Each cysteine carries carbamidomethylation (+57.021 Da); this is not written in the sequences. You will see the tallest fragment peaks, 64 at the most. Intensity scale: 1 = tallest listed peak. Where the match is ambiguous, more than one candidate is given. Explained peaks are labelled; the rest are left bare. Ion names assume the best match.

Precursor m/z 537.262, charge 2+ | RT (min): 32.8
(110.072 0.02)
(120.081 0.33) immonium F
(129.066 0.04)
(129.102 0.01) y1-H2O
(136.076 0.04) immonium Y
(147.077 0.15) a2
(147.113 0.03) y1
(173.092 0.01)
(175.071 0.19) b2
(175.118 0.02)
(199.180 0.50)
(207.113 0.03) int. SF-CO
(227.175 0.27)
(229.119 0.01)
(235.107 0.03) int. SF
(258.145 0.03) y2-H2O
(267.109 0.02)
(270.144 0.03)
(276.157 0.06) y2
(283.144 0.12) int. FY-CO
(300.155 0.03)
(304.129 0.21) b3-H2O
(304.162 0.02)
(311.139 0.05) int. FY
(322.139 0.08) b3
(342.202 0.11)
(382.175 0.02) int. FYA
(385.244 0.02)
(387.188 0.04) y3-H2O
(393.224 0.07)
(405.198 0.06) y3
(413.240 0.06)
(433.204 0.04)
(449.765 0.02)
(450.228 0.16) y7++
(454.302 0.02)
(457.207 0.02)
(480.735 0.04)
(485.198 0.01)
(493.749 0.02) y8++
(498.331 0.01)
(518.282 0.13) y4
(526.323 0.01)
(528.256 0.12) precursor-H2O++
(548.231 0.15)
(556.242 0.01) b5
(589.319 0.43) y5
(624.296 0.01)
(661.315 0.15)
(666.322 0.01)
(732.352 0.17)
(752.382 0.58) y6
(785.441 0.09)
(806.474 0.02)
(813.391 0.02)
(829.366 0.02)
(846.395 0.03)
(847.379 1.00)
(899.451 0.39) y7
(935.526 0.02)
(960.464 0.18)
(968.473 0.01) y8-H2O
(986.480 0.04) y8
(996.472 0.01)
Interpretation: SSFYALEEK (almost certain)
Mods: none; Chemical formula: C49H72N10O17; Matched intensity: 51%; Cleavages seen: 8 of 8; Order taken from the database: none

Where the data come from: Sample conditions: run type: standard. How were the ions fragmented? By HCD. The peptides are synthetic standards.